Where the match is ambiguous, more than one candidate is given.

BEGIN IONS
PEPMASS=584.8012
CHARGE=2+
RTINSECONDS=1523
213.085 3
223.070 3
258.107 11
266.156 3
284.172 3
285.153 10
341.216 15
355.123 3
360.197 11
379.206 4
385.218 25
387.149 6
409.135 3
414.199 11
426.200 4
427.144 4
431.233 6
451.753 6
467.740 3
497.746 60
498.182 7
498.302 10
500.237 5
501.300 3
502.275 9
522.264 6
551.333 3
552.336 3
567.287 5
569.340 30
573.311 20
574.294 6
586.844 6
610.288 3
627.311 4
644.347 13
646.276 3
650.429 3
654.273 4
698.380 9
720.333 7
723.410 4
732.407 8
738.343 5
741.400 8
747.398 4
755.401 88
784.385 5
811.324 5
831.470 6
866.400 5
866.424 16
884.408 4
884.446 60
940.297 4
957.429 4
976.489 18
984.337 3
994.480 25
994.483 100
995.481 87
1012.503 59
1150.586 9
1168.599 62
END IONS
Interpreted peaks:
- y2, 284.172
- y3, 385.218
- y4, 498.302
- y5, 569.340
- y6, 698.380
- y7, 755.401
- y8, 884.446
- y9, 1012.503
- b3, 285.153
- b4, 414.199
- b8, 784.385
- y5-18, 551.333
- y9-18, 994.483
- y9-17, 995.481
- y9-18(2+), 497.746
- b7-17, 654.273
- precursor, 1168.599
- int. QE, 258.107
- int. EGEA, 387.149
First choice: GVQEGEAITHK [0.99]
Modifications: none
Chemical formula: C49H81N15O18
Monoisotopic mass: 1167.5884 Da
Precursor error: -0.5 ppm
Explained intensity: 68%
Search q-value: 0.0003
From protein: Protein translocase subunit SecA (secA, B8H392)
Termini: one end was not made by the enzyme

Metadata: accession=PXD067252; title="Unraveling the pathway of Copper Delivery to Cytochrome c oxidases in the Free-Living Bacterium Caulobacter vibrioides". Organism: Caulobacter vibrioides NA1000. Sample details: strain: NA1000; material: whole cells. Peptides were produced with trypsin as the protease. MS instrument: timsTOF Pro.